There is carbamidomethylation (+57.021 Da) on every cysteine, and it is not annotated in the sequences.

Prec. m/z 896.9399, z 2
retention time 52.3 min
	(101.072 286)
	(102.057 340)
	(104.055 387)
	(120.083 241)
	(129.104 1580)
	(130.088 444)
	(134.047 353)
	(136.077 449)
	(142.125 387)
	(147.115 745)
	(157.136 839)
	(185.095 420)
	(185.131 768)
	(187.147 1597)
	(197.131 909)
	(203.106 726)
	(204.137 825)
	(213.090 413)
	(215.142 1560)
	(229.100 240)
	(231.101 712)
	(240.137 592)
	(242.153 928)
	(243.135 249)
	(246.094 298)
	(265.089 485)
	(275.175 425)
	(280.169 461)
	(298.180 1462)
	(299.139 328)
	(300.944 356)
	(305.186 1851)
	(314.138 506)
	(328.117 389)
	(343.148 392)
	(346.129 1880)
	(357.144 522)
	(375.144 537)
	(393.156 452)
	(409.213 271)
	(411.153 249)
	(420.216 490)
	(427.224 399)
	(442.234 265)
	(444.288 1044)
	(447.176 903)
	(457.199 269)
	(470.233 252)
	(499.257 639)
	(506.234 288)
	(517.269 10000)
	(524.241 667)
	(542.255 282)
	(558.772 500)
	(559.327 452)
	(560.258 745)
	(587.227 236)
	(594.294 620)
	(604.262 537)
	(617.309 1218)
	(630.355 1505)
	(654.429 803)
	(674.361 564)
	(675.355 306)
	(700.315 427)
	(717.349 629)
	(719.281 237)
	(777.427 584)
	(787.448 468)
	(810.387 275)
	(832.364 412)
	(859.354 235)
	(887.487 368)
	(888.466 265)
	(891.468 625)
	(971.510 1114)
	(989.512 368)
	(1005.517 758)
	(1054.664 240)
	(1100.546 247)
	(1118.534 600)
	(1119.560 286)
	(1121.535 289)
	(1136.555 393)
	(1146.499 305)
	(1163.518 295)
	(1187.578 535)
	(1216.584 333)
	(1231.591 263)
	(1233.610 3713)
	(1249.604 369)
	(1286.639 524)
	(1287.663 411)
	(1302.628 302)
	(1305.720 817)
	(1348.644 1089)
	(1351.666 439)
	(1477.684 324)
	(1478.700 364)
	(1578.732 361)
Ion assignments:
mz,ion
102.057,immonium E
104.055,immonium M
120.083,immonium F
129.104,y1-H2O
130.088,y1-NH3
147.115,y1
185.095,internal-DP-CO
187.147,a2
197.131,b2-H2O
203.106,internal-TT
204.137,y2
213.090,internal-DP
215.142,b2
231.101,internal-TE
246.094,internal-MN
298.180,b3-H2O
305.186,y3
314.138,internal-PDT
328.117,internal-TED-H2O
343.148,internal-PMN
346.129,internal-TED
420.216,y4
427.224,b4-H2O
447.176,internal-TTED
499.257,y5-H2O
517.269,y5
542.255,b5-H2O
560.258,b5
604.262,internal-PMNNF
617.309,y11²⁺
630.355,y6
717.349,internal-PMNNFL
777.427,y7
891.468,y8
1005.517,y9
1136.555,y10
1146.499,b10-NH3
1163.518,b10
1216.584,y11-NH3
1233.610,y11
1348.644,y12
1477.684,y13
1478.700,y13+i
1578.732,y14
Best hit: ITTEDPMNNFLPDTGK (99%)
Error: +16.9 ppm; Intensity explained: 64%; Observed mass: 1791.865 Da

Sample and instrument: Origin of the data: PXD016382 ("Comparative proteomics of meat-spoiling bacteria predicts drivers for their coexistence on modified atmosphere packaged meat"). The sample: material: bacterial cells; medium: meat simulation medium; time: exponential growth phase. Cleavage enzyme: trypsin. Mass spectrometer Q Exactive HF-X, fragmentation HCD.